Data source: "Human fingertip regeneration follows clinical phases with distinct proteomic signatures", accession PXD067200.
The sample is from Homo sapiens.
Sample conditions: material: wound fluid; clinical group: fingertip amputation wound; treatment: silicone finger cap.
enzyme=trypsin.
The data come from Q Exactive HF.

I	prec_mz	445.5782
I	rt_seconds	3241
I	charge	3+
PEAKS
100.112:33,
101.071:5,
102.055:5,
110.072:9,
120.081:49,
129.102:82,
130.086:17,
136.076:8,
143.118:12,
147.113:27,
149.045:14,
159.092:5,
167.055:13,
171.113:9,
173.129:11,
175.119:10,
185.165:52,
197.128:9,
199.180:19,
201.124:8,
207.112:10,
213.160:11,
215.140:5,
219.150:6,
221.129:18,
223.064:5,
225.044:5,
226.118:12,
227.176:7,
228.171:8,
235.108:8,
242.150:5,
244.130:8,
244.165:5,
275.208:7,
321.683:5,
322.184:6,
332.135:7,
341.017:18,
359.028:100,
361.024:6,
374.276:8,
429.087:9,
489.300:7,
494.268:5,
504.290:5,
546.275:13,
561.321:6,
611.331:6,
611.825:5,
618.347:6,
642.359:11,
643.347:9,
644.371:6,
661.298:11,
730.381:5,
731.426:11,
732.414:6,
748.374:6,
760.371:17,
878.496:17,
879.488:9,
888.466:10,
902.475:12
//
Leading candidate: LSFVKVDSHFR (99%)
Elemental formula: C62H95N17O16; Intensity explained: 18%; Bonds covered: 9 of 10; Protein's organism: Homo sapiens; Order taken from the database: S8-H9
Assigned peaks: immonium F (120.081), y6 (760.371), y4 (546.275), y5 (661.298), a2 (173.129), y1 (175.119), y7 (888.466), immonium H (110.072), b2 (201.124), y10(2+) (611.331), y2 (322.184), y8(2+) (494.268)
Likely also present: LVDKFLEDVKK, charge 3, m/z 445.26; its peaks: y1 (147.113), b2 (213.160), y2 (275.208), y3 (374.276), y4 (489.300), y5 (618.347), y6 (731.426), y7 (878.496)